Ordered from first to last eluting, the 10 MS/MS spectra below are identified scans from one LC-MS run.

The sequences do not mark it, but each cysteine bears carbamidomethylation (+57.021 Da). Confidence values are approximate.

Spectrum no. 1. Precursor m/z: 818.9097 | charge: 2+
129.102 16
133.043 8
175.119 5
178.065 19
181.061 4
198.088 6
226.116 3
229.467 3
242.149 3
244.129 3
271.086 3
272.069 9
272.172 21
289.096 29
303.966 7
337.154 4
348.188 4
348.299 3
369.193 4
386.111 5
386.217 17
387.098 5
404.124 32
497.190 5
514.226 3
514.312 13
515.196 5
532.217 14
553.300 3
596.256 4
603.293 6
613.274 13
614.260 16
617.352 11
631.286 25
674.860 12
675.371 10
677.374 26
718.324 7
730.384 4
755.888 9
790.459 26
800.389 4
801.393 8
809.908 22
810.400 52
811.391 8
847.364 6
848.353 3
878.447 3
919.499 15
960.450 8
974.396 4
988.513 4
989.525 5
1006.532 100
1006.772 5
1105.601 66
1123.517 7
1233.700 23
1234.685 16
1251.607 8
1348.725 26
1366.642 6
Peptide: CQDKVSELYKNPR
Match confidence: confident, 99%
Annotation:
129.102 16 ?
133.043 8 a1
175.119 5 y1
178.065 19 ?
181.061 4 ?
198.088 6 ?
226.116 3 ?
229.467 3 ?
242.149 3 ?
244.129 3 int. DK
271.086 3 b2-H2O
272.069 9 b2-NH3
272.172 21 y2
289.096 29 b2
303.966 7 ?
337.154 4 ?
348.188 4 ?
348.299 3 ?
369.193 4 y3-NH3
386.111 5 b3-H2O
386.217 17 y3
387.098 5 b3-NH3
404.124 32 b3
497.190 5 ?
514.226 3 ?
514.312 13 y4
515.196 5 b4-NH3
532.217 14 b4
553.300 3 y9++
596.256 4 ?
603.293 6 a5
613.274 13 b5-H2O
614.260 16 b5-NH3
617.352 11 y10++
631.286 25 b5
674.860 12 y11++
675.371 10 ?
677.374 26 y5
718.324 7 b6
730.384 4 y12-NH3++
755.888 9 ?
790.459 26 y6
800.389 4 ?
801.393 8 ?
809.908 22 p-H2O++
810.400 52 p-NH3++
811.391 8 ?
847.364 6 b7
848.353 3 ?
878.447 3 ?
919.499 15 y7
960.450 8 b8
974.396 4 ?
988.513 4 y8-H2O
989.525 5 ?
1006.532 100 y8
1006.772 5 ?
1105.601 66 y9
1123.517 7 b9
1233.700 23 y10
1234.685 16 ?
1251.607 8 b10
1348.725 26 y11
1366.642 6 ?

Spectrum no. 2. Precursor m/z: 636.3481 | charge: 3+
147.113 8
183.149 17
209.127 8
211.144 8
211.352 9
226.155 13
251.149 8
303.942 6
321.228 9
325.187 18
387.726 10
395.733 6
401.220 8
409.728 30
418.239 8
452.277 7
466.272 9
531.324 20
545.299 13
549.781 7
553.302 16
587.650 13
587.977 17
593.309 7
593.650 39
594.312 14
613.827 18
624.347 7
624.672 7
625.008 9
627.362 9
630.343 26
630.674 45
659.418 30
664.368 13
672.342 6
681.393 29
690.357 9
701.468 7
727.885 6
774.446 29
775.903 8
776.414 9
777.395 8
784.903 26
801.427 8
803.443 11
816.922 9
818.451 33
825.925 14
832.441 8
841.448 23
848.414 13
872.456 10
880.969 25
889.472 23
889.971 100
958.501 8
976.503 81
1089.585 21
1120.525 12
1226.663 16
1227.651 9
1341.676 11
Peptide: KPLNIDHLSDDKLRDK
Match confidence: confident, 99%
Annotation:
147.113 8 y1
183.149 17 int. PL-CO
209.127 8 b2-NH3
211.144 8 int. PL
211.352 9 ?
226.155 13 b2
251.149 8 int. HL
303.942 6 ?
321.228 9 b3-H2O
325.187 18 int. PLN
387.726 10 y6++
395.733 6 ?
401.220 8 ?
409.728 30 b7++
418.239 8 y3
452.277 7 ?
466.272 9 b8++
531.324 20 y4
545.299 13 y9++
549.781 7 ?
553.302 16 ?
587.650 13 ?
587.977 17 ?
593.309 7 ?
593.650 39 y15+++
594.312 14 ?
613.827 18 y10++
624.347 7 ?
624.672 7 ?
625.008 9 ?
627.362 9 ?
630.343 26 p-H2O+++
630.674 45 p-NH3+++
659.418 30 y5
664.368 13 b6-NH3
672.342 6 ?
681.393 29 b6
690.357 9 int. PLNIDH
701.468 7 ?
727.885 6 y12++
774.446 29 y6
775.903 8 y13-H2O++
776.414 9 ?
777.395 8 ?
784.903 26 y13++
801.427 8 b7-NH3
803.443 11 ?
816.922 9 ?
818.451 33 b7
825.925 14 ?
832.441 8 y14-H2O++
841.448 23 y14++
848.414 13 ?
872.456 10 y7-NH3
880.969 25 b15++
889.472 23 y7
889.971 100 y15++
958.501 8 y8-H2O
976.503 81 y8
1089.585 21 y9
1120.525 12 ?
1226.663 16 ?
1227.651 9 ?
1341.676 11 y11

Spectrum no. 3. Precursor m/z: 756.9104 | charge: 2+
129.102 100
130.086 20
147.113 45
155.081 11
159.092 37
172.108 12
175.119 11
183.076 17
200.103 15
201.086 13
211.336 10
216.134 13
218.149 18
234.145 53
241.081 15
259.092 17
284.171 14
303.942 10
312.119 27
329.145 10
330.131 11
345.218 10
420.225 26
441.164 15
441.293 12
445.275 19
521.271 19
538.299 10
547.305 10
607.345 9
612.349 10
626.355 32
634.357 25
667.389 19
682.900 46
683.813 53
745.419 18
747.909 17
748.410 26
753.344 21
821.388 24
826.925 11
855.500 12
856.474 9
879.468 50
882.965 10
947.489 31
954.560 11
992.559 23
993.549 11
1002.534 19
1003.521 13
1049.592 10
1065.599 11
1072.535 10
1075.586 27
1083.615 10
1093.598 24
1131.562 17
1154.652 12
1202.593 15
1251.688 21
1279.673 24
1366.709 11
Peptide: VKGRPEPDITWSK
Match confidence: confident, 99%
Annotation:
129.102 100 y1-H2O
130.086 20 y1-NH3
147.113 45 y1
155.081 11 ?
159.092 37 imm. W
172.108 12 ?
175.119 11 ?
183.076 17 ?
200.103 15 ?
201.086 13 ?
211.336 10 ?
216.134 13 y2-H2O
218.149 18 ?
234.145 53 y2
241.081 15 ?
259.092 17 ?
284.171 14 ?
303.942 10 ?
312.119 27 ?
329.145 10 ?
330.131 11 ?
345.218 10 ?
420.225 26 y3
441.164 15 ?
441.293 12 b4
445.275 19 ?
521.271 19 y4
538.299 10 b10-H2O++
547.305 10 b10++
607.345 9 ?
612.349 10 ?
626.355 32 ?
634.357 25 y5
667.389 19 b6
682.900 46 ?
683.813 53 ?
745.419 18 ?
747.909 17 p-H2O++
748.410 26 p-H2O++ 13C
753.344 21 ?
821.388 24 ?
826.925 11 ?
855.500 12 ?
856.474 9 ?
879.468 50 b8
882.965 10 ?
947.489 31 ?
954.560 11 ?
992.559 23 b9
993.549 11 ?
1002.534 19 ?
1003.521 13 ?
1049.592 10 ?
1065.599 11 a10
1072.535 10 y9
1075.586 27 b10-H2O
1083.615 10 ?
1093.598 24 b10
1131.562 17 ?
1154.652 12 ?
1202.593 15 ?
1251.688 21 a11
1279.673 24 b11
1366.709 11 b12

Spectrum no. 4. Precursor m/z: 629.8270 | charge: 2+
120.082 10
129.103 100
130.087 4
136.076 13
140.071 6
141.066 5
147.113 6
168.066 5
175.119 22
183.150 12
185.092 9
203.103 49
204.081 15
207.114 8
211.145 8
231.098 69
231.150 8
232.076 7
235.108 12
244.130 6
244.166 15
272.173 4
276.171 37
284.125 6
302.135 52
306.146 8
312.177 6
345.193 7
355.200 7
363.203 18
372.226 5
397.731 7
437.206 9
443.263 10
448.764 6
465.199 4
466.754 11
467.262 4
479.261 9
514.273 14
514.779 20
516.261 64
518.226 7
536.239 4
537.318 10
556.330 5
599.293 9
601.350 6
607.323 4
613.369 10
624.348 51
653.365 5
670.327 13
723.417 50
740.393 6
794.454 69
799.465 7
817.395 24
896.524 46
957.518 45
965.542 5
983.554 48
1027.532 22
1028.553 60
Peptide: TEAYAVSSFKR
Match confidence: confident, 99%
Annotation:
120.082 10 imm. F
129.103 100 ?
130.087 4 ?
136.076 13 imm. Y
140.071 6 ?
141.066 5 ?
147.113 6 ?
168.066 5 ?
175.119 22 y1
183.150 12 ?
185.092 9 ?
203.103 49 a2
204.081 15 ?
207.114 8 int. AY-CO
211.145 8 ?
231.098 69 b2
231.150 8 ?
232.076 7 ?
235.108 12 int. AY
244.130 6 ?
244.166 15 ?
272.173 4 ?
276.171 37 ?
284.125 6 b3-H2O
302.135 52 b3
306.146 8 int. AYA
312.177 6 ?
345.193 7 ?
355.200 7 ?
363.203 18 ?
372.226 5 ?
397.731 7 y7++
437.206 9 a4
443.263 10 ?
448.764 6 ?
465.199 4 b4
466.754 11 ?
467.262 4 ?
479.261 9 y8++
514.273 14 ?
514.779 20 y9++
516.261 64 ?
518.226 7 b5-H2O
536.239 4 b5
537.318 10 y4
556.330 5 ?
599.293 9 ?
601.350 6 ?
607.323 4 y5-NH3
613.369 10 ?
624.348 51 y5
653.365 5 ?
670.327 13 ?
723.417 50 y6
740.393 6 ?
794.454 69 y7
799.465 7 ?
817.395 24 ?
896.524 46 ?
957.518 45 y8
965.542 5 ?
983.554 48 ?
1027.532 22 ?
1028.553 60 y9
Probable second peptide in the scan: FKSPSVAVAQPK/2 at m/z 629.86, with 147.113 is y1, 244.166 is y2, 276.171 is b2, 363.203 is b3, 372.226 is y3, 443.263 is y4, 613.369 is y6, 799.465 is y8, 896.524 is y9, 983.554 is y10

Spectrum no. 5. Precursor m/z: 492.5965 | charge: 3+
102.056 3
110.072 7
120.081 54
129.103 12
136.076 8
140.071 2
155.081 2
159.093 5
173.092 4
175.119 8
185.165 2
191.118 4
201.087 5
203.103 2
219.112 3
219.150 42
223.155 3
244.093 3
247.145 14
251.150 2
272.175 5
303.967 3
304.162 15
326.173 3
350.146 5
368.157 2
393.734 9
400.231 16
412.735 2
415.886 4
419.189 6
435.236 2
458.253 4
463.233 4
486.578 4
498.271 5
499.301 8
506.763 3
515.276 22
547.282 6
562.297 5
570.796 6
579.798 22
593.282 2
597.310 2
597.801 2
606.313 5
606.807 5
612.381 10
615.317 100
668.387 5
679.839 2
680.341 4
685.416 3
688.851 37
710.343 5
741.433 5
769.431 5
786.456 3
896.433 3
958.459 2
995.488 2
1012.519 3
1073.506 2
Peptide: VFAYHSIFQVHK
Match confidence: fairly confident, 90%
Annotation:
102.056 3 ?
110.072 7 imm. H
120.081 54 imm. F
129.103 12 ?
136.076 8 imm. Y
140.071 2 ?
155.081 2 ?
159.093 5 ?
173.092 4 ?
175.119 8 ?
185.165 2 ?
191.118 4 int. FA-CO
201.087 5 ?
203.103 2 ?
219.112 3 int. FA
219.150 42 a2
223.155 3 ?
244.093 3 ?
247.145 14 b2
251.150 2 ?
272.175 5 ?
303.967 3 ?
304.162 15 ?
326.173 3 ?
350.146 5 ?
368.157 2 ?
393.734 9 ?
400.231 16 ?
412.735 2 ?
415.886 4 ?
419.189 6 ?
435.236 2 ?
458.253 4 ?
463.233 4 b4-H2O
486.578 4 ?
498.271 5 y8++
499.301 8 ?
506.763 3 ?
515.276 22 ?
547.282 6 b9++
562.297 5 ?
570.796 6 y9-H2O++
579.798 22 y9++
593.282 2 ?
597.310 2 ?
597.801 2 ?
606.313 5 y10-H2O++
606.807 5 y10-NH3++
612.381 10 ?
615.317 100 y10++
668.387 5 ?
679.839 2 y11-H2O++
680.341 4 y11-NH3++
685.416 3 ?
688.851 37 y11++
710.343 5 ?
741.433 5 ?
769.431 5 ?
786.456 3 ?
896.433 3 ?
958.459 2 ?
995.488 2 ?
1012.519 3 ?
1073.506 2 ?

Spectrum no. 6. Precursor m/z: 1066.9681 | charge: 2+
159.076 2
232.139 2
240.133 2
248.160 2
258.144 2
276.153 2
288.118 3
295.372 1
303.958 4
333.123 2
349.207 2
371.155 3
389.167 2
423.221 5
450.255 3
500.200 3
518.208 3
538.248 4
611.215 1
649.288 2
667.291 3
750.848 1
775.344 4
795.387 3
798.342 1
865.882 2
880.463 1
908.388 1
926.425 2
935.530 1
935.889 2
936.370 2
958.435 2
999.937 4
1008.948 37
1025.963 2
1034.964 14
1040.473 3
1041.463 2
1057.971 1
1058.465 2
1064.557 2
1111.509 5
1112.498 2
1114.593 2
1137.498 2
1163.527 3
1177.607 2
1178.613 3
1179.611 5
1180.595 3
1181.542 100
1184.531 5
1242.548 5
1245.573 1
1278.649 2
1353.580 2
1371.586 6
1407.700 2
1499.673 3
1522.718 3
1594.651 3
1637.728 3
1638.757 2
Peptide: AM(ox)NYDDEVDETREVTTTK
Match confidence: fairly confident, 90%
Annotation:
159.076 2 ?
232.139 2 ?
240.133 2 ?
248.160 2 y2
258.144 2 ?
276.153 2 ?
288.118 3 ?
295.372 1 ?
303.958 4 ?
333.123 2 b3
349.207 2 y3
371.155 3 ?
389.167 2 ?
423.221 5 ?
450.255 3 y4
500.200 3 ?
518.208 3 ?
538.248 4 ?
611.215 1 b5
649.288 2 ?
667.291 3 ?
750.848 1 ?
775.344 4 ?
795.387 3 ?
798.342 1 ?
865.882 2 ?
880.463 1 ?
908.388 1 ?
926.425 2 ?
935.530 1 ?
935.889 2 ?
936.370 2 ?
958.435 2 ?
999.937 4 ?
1008.948 37 ?
1025.963 2 ?
1034.964 14 p-CH4SO++
1040.473 3 ?
1041.463 2 ?
1057.971 1 p-H2O++
1058.465 2 p-NH3++
1064.557 2 y9
1111.509 5 ?
1112.498 2 ?
1114.593 2 ?
1137.498 2 ?
1163.527 3 ?
1177.607 2 ?
1178.613 3 ?
1179.611 5 ?
1180.595 3 ?
1181.542 100 ?
1184.531 5 ?
1242.548 5 ?
1245.573 1 ?
1278.649 2 y11
1353.580 2 ?
1371.586 6 ?
1407.700 2 y12
1499.673 3 ?
1522.718 3 y13
1594.651 3 ?
1637.728 3 y14
1638.757 2 ?

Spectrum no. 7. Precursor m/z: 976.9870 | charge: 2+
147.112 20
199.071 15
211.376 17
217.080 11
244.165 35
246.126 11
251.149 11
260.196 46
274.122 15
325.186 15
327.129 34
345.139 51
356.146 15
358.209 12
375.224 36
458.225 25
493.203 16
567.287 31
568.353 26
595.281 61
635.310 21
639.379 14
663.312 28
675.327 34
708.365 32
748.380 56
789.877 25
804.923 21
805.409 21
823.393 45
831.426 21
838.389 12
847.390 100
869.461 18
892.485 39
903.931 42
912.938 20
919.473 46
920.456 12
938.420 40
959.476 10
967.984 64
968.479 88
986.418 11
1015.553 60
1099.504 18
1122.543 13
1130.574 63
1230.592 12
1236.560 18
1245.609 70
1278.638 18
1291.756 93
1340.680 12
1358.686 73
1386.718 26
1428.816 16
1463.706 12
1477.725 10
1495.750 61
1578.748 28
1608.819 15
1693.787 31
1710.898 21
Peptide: DTQLHLDDALRGQDDLK
Match confidence: confident, 99%
Annotation:
147.112 20 y1
199.071 15 b2-H2O
211.376 17 ?
217.080 11 b2
244.165 35 ?
246.126 11 ?
251.149 11 int. LH
260.196 46 y2
274.122 15 ?
325.186 15 ?
327.129 34 b3-H2O
345.139 51 b3
356.146 15 ?
358.209 12 ?
375.224 36 y3
458.225 25 b4
493.203 16 ?
567.287 31 a5
568.353 26 ?
595.281 61 b5
635.310 21 ?
639.379 14 ?
663.312 28 ?
675.327 34 y6
708.365 32 b6
748.380 56 y13++
789.877 25 b14++
804.923 21 y14++
805.409 21 ?
823.393 45 b7
831.426 21 y7
838.389 12 b15-H2O++
847.390 100 b15++
869.461 18 ?
892.485 39 ?
903.931 42 b16++
912.938 20 ?
919.473 46 y16++
920.456 12 ?
938.420 40 b8
959.476 10 ?
967.984 64 p-H2O++
968.479 88 p-NH3++
986.418 11 ?
1015.553 60 y9
1099.504 18 ?
1122.543 13 b10
1130.574 63 y10
1230.592 12 ?
1236.560 18 ?
1245.609 70 y11
1278.638 18 b11
1291.756 93 ?
1340.680 12 y12-H2O
1358.686 73 y12
1386.718 26 ?
1428.816 16 ?
1463.706 12 b13
1477.725 10 y13-H2O
1495.750 61 y13
1578.748 28 b14
1608.819 15 y14
1693.787 31 b15
1710.898 21 ?
Probable second peptide in the scan: VAPEEHPVLLTEAPLNPK/2 at m/z 977.54, with 244.165 is y2, 358.209 is y3, 639.379 is y6, 663.312 is b6, 1291.756 is y12, 1386.718 is b13, 1428.816 is y13, 1710.898 is b16

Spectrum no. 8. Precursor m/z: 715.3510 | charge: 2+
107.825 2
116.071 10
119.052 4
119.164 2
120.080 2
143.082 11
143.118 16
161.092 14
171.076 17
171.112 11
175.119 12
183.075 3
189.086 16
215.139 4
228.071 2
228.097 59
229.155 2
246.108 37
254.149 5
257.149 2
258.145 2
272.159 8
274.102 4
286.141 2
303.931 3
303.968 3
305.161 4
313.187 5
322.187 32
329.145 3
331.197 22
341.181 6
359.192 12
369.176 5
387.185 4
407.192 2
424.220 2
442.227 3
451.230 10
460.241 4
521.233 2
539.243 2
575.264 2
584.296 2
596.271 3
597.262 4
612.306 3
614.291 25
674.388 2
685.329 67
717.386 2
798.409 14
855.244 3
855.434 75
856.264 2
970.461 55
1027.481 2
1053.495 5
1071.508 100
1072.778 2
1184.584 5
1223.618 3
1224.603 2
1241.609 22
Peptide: STGLTDGIAYEFR
Match confidence: confident, 99%
Annotation:
107.825 2 ?
116.071 10 ?
119.052 4 ?
119.164 2 ?
120.080 2 imm. F
143.082 11 ?
143.118 16 int. GL-CO
161.092 14 a2
171.076 17 b2-H2O
171.112 11 int. GL
175.119 12 y1
183.075 3 ?
189.086 16 b2
215.139 4 int. LT
228.071 2 ?
228.097 59 b3-H2O
229.155 2 ?
246.108 37 b3
254.149 5 int. TGL-H2O
257.149 2 ?
258.145 2 ?
272.159 8 int. TGL
274.102 4 int. TDG
286.141 2 int. DGI
303.931 3 ?
303.968 3 ?
305.161 4 y2-NH3
313.187 5 ?
322.187 32 y2
329.145 3 ?
331.197 22 a4
341.181 6 b4-H2O
359.192 12 b4
369.176 5 ?
387.185 4 int. GLTD
407.192 2 ?
424.220 2 ?
442.227 3 b5-H2O
451.230 10 y3
460.241 4 b5
521.233 2 ?
539.243 2 ?
575.264 2 b6
584.296 2 ?
596.271 3 ?
597.262 4 y4-NH3
612.306 3 y11-H2O++
614.291 25 y4
674.388 2 ?
685.329 67 y5
717.386 2 ?
798.409 14 y6
855.244 3 ?
855.434 75 y7
856.264 2 ?
970.461 55 y8
1027.481 2 ?
1053.495 5 y9-H2O
1071.508 100 y9
1072.778 2 ?
1184.584 5 y10
1223.618 3 ?
1224.603 2 ?
1241.609 22 y11

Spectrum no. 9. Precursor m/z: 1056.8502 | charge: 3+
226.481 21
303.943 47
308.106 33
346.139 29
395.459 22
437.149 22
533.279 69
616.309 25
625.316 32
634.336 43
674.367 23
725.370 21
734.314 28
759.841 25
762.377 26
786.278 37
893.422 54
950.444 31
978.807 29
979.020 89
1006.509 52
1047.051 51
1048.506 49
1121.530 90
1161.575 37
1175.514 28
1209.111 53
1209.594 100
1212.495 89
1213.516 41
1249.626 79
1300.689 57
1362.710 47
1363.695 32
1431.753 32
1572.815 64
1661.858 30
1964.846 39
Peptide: FCETTIGCKDPAQGQLLKDLMQTPNFR
Match confidence: fairly confident, 90%
Annotation:
226.481 21 ?
303.943 47 ?
308.106 33 b2
346.139 29 ?
395.459 22 ?
437.149 22 b3
533.279 69 y4
616.309 25 y5-H2O
625.316 32 y10++
634.336 43 y5
674.367 23 ?
725.370 21 ?
734.314 28 b6-H2O
759.841 25 ?
762.377 26 y6
786.278 37 ?
893.422 54 y7
950.444 31 ?
978.807 29 ?
979.020 89 y17++
1006.509 52 y8
1047.051 51 ?
1048.506 49 ?
1121.530 90 y9
1161.575 37 ?
1175.514 28 ?
1209.111 53 y21++
1209.594 100 ?
1212.495 89 b10
1213.516 41 ?
1249.626 79 y10
1300.689 57 ?
1362.710 47 y11
1363.695 32 ?
1431.753 32 ?
1572.815 64 ?
1661.858 30 ?
1964.846 39 ?

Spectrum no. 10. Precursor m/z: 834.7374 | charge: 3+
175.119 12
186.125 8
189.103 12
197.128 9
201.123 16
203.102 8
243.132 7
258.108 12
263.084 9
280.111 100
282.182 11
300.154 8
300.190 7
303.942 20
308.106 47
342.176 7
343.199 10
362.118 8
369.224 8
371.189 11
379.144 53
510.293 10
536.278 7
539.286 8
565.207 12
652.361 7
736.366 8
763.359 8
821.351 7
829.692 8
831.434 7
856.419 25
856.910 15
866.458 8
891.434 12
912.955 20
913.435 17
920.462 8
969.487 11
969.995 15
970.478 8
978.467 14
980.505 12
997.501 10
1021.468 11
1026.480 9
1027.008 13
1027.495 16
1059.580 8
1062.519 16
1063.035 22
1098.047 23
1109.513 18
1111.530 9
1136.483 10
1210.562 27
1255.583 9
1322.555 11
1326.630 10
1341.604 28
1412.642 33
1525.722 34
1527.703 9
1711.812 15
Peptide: CFAADIISVLAMTMSGERECLK
Match confidence: fairly confident, 90%
Annotation:
175.119 12 ?
186.125 8 ?
189.103 12 ?
197.128 9 ?
201.123 16 int. IS
203.102 8 ?
243.132 7 ?
258.108 12 int. AAD
263.084 9 ?
280.111 100 a2
282.182 11 int. ISV-H2O
300.154 8 int. ADI
300.190 7 int. ISV
303.942 20 ?
308.106 47 b2
342.176 7 ?
343.199 10 ?
362.118 8 ?
369.224 8 ?
371.189 11 ?
379.144 53 b3
510.293 10 ?
536.278 7 ?
539.286 8 ?
565.207 12 b5
652.361 7 ?
736.366 8 ?
763.359 8 y13++
821.351 7 ?
829.692 8 ?
831.434 7 ?
856.419 25 y15++
856.910 15 ?
866.458 8 ?
891.434 12 y7
912.955 20 y16++
913.435 17 ?
920.462 8 ?
969.487 11 y17++
969.995 15 y17++ 13C
970.478 8 ?
978.467 14 y8
980.505 12 ?
997.501 10 ?
1021.468 11 ?
1026.480 9 ?
1027.008 13 y18++
1027.495 16 ?
1059.580 8 ?
1062.519 16 y19++
1063.035 22 ?
1098.047 23 y20++
1109.513 18 y9
1111.530 9 ?
1136.483 10 ?
1210.562 27 y10
1255.583 9 ?
1322.555 11 ?
1326.630 10 ?
1341.604 28 y11
1412.642 33 y12
1525.722 34 y13
1527.703 9 ?
1711.812 15 y15

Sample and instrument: The sample material stems from Mus musculus. Peptides were produced with trypsin as the protease. Acquisition details: instrument Q Exactive HF, fragmentation HCD.